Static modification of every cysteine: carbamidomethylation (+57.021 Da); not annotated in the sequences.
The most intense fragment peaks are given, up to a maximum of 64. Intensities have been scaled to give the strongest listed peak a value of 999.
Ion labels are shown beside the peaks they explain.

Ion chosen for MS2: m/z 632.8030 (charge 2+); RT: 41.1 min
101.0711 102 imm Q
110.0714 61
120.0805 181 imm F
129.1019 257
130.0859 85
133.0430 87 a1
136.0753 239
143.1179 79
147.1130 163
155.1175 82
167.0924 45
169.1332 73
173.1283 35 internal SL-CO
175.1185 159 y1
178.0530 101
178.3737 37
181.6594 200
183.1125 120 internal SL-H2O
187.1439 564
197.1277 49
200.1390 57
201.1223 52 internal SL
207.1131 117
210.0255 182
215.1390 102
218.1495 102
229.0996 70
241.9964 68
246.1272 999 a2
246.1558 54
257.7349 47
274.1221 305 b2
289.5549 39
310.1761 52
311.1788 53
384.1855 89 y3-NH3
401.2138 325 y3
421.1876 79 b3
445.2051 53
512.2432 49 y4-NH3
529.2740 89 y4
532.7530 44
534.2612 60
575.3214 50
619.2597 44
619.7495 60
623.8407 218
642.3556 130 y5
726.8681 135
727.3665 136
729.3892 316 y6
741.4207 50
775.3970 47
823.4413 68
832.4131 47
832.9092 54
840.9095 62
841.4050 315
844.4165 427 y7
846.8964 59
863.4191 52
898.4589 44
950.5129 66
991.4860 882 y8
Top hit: CLFDSLQPER
Estimated confidence: near certain, 99%
Other candidates: nothing close
Modified residues: only the fixed ones; Elemental formula: C54H85N15O18S; Backbone bonds with an ion: 7 of 9; Source protein: Protein Shroom2 (Shroom2, A2ALU4); Protein positions: 1470-1479; Taxon: Mus musculus; Precursor neutral mass: 1263.591 Da; Stretches of unproven order: C1-L2, P8-E9

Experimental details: organism=Mus musculus. Experimental condition: material: keratinocytes; genotype: Cre-inducible TurboID-MAP3K1 transgenic. Protease for the digest: trypsin. Mass spectrometer: Orbitrap Eclipse. Fragmentation method: HCD.